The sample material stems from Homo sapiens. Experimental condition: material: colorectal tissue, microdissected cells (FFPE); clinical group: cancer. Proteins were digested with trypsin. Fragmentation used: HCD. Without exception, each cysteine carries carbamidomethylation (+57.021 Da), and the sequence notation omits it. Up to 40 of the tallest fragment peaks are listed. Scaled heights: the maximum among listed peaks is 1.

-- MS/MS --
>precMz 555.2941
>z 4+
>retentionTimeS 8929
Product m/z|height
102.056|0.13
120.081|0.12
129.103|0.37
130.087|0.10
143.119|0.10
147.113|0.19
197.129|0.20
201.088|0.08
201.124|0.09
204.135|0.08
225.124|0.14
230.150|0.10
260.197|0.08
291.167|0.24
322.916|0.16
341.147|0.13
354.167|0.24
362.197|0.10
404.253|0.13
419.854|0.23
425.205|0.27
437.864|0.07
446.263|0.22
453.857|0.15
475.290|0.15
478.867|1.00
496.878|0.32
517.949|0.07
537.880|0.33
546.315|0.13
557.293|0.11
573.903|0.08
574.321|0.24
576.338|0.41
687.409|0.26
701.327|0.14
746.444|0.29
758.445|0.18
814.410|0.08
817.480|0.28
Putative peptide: TKPQDMISAGGESVAGITAISGK (confident, 99%)
Modified residues: none
Formula: C93H160N26O34S
Precursor error: +7.3 ppm
Explained intensity: 36%
Bond coverage: 11 of 22
Protein match: Calpastatin (CAST, P20810)
Protein positions: 101-123
Neutral mass: 2217.147 Da
Fragment assignments: Imm-E (102.056), y1-H2O (129.103), y1-NH3 (130.087), y1 (147.113), y2 (204.135), b2 (230.150), y3 (291.167), int. PQD (341.147), y4 (404.253), y5 (475.290), y6 (576.338), b6 (701.327), y8 (746.444), b7 (814.410), y9 (817.480)